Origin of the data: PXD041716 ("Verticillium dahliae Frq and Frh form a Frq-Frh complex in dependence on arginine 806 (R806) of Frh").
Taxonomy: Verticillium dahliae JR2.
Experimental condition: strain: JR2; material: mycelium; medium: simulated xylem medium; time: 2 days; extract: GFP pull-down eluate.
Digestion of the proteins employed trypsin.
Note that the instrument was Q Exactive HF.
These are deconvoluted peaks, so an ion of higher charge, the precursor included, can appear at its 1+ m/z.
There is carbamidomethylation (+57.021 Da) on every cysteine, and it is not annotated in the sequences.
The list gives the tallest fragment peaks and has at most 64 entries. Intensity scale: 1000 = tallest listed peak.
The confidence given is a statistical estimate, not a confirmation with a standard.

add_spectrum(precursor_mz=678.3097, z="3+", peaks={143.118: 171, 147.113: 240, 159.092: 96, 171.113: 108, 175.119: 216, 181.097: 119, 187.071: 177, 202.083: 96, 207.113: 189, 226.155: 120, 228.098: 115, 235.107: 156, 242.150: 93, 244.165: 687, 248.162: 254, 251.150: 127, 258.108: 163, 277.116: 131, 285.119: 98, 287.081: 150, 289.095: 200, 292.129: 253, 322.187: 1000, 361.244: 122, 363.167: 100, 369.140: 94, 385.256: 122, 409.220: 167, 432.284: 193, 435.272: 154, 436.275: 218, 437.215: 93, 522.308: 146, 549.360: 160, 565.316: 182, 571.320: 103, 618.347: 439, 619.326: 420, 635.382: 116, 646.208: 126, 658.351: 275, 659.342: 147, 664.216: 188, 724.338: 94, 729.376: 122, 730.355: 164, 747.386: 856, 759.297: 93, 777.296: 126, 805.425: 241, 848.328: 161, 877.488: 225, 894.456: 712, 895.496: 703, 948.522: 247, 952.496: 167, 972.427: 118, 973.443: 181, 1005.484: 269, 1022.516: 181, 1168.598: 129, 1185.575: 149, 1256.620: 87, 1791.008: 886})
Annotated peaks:
| m/z | ion |
|---|---|
| 747.39 | y7 |
| 894.46 | y8 |
| 618.35 | y6 |
| 1005.48 | y9-NH3 |
| 248.16 | y2 |
| 147.11 | y1 |
| 289.10 | ACG internal |
| 432.28 | y4 |
| 664.22 | b7 |
| 1022.52 | y9 |
| 730.36 | y7-NH3 |
| 258.11 | GEA internal |
| 848.33 | b9 |
| 287.08 | b3-H2O |
| 1185.58 | y10 |
| 777.30 | b8 |
| 646.21 | b7-H2O |
| 729.38 | y7-H2O |
| 361.24 | y3 |
| 363.17 | AYQ internal |
| 242.15 | GAI internal |
| 759.30 | b8-H2O |
| 1256.62 | y11 |
Leading candidate: GSCACGAIAYQFEGEALTK
Posterior probability: 99%
Molecular formula: C86H133N23O30S2
Precursor mass error: +2.1 ppm
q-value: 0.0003